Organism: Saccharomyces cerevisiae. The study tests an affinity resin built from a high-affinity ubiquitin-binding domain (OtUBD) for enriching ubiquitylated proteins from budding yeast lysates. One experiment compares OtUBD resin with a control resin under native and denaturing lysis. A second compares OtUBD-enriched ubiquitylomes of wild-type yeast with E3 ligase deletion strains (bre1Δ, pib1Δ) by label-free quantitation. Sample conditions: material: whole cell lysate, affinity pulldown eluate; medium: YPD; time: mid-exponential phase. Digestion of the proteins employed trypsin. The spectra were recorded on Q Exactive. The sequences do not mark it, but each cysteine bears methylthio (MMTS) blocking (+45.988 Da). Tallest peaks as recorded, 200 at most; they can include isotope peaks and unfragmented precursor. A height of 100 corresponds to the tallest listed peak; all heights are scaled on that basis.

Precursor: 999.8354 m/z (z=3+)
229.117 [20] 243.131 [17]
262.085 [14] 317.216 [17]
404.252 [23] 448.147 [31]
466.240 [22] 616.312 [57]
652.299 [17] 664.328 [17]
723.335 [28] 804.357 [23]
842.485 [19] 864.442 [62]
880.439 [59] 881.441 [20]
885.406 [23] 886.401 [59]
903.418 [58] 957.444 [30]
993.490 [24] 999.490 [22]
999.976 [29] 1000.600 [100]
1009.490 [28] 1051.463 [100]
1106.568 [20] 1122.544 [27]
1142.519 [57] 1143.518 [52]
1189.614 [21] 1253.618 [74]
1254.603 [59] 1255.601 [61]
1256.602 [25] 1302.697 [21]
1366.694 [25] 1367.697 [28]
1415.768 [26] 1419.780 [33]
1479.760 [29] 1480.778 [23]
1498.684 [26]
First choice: NM(ox)DAATALVGSGPAFVLLM(ox)LESLMESGLK - probable
Chemical formula: C130H217N31O43S3
Precursor error: -2.2 ppm
Cleavages seen: 14 of 28
From protein: Pyrroline-5-carboxylate reductase (PRO3, P32263)
Taxon: Saccharomyces cerevisiae
Observed mass: 2996.484 Da
Interpreted peaks:
y3	317.216
y4	404.252
y6	664.328
y8	864.442
y9	993.490
y10	1106.568
y11	1253.618
y12	1366.694
y13	1479.760
y23^2	1189.614
b2	262.085
b4	448.147
b8	804.357
b9	903.418
y13-CH4SO	1415.768
y26-NH3^2	1302.697
b9-H2O	885.406
b9-NH3	886.401
internal LE	243.131
y12 13C	1367.697